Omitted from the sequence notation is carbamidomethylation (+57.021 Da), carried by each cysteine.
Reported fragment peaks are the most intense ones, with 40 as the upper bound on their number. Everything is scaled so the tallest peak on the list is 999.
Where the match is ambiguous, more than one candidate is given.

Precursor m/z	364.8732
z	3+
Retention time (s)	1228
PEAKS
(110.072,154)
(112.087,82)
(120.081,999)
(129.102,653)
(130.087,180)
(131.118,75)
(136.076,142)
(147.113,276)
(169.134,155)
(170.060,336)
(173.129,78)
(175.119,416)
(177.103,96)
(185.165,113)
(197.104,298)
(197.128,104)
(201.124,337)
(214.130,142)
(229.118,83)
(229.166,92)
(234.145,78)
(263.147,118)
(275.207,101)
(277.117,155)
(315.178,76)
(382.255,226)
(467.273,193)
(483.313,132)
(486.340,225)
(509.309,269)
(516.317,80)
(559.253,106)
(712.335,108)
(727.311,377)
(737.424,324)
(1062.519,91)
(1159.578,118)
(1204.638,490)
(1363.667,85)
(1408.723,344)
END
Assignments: [(120.081, "immonium F"), (129.102, "y1-H2O"), (130.087, "y1-NH3"), (147.113, "y1"), (275.207, "y2"), (509.309, "y4"), (737.424, "y6")]
Ranked matches: {"NQIDLSFKK": "firm"}
PTMs: none; Elemental formula: C49H81N13O15; Monoisotopic mass: 1091.5975 Da; Precursor mass error: +0.2 ppm; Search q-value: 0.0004; Residues the ladder does not order: N1-I3, D4-L5, S6-F7

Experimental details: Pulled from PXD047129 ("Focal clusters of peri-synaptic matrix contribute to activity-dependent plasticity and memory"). Origin (species): Mus musculus. For digestion, trypsin was used. The spectra were recorded on Q Exactive HF.